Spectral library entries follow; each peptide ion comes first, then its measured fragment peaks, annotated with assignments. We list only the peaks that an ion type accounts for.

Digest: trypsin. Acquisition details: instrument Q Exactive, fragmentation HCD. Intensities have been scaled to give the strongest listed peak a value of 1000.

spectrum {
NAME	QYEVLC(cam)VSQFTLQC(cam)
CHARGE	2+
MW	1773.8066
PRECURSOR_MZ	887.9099
peak | mass/charge | Int. | annotation
:--- | :--- | :--- | :---
1 | 101.072 | 417 | a1+
2 | 102.056 | 118 | imm. E
3 | 120.081 | 841 | imm. F
4 | 133.043 | 339 | imm. C(cam)
5 | 136.076 | 713 | imm. Y
6 | 179.049 | 882 | y1+
7 | 289.097 | 1000 | y2-H2O+
8 | 290.080 | 921 | y2-NH3+
9 | 292.129 | 110 | b2+
10 | 307.107 | 753 | y2+
11 | 403.163 | 129 | b3-H2O+
12 | 404.147 | 123 | b3-NH3+
13 | 420.191 | 286 | y3+
14 | 421.172 | 299 | b3+
15 | 490.267 | 105 | QFTL internal
16 | 503.219 | 249 | b4-NH3+
17 | 520.239 | 344 | b4+
18 | 892.430 | 201 | b7+
}
Est. probability: 0.98

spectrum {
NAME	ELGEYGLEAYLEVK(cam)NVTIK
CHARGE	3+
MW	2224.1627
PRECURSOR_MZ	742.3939
peak | mass/charge | Int. | annotation
:--- | :--- | :--- | :---
1 | 102.056 | 396 | a1+
2 | 136.076 | 505 | imm. Y
3 | 143.118 | 875 | LG-CO internal
4 | 147.113 | 177 | y1+
5 | 171.113 | 890 | LG internal
6 | 173.129 | 110 | VT-CO internal
7 | 187.072 | 726 | GE internal
8 | 201.124 | 176 | VT internal
9 | 215.139 | 1000 | a2+
10 | 225.124 | 258 | b2-H2O+
11 | 243.134 | 248 | b2+
12 | 260.198 | 87 | y2+
13 | 300.156 | 730 | b3+
14 | 350.136 | 121 | GEY internal
15 | 361.244 | 114 | y3+
16 | 371.193 | 109 | GLEA internal
17 | 411.188 | 179 | b4-H2O+
18 | 574.357 | 123 | y5+
19 | 632.375 | 87 | y10++
20 | 667.888 | 143 | y11++
21 | 732.408 | 211 | y12++
22 | 759.477 | 190 | y6+
23 | 788.947 | 114 | y13++
24 | 817.466 | 329 | y14++
25 | 817.964 | 396 | y14++ iso1
26 | 858.530 | 127 | y7+
27 | 898.994 | 187 | y15++
28 | 899.499 | 246 | y15++ iso1
29 | 987.587 | 306 | y8+
30 | 992.028 | 131 | y17++
31 | 992.529 | 185 | y17++ iso1
32 | 1100.672 | 323 | y9+
33 | 1263.731 | 215 | y10+
34 | 1334.766 | 129 | y11+
35 | 1463.793 | 103 | y12+
}
Est. probability: 0.90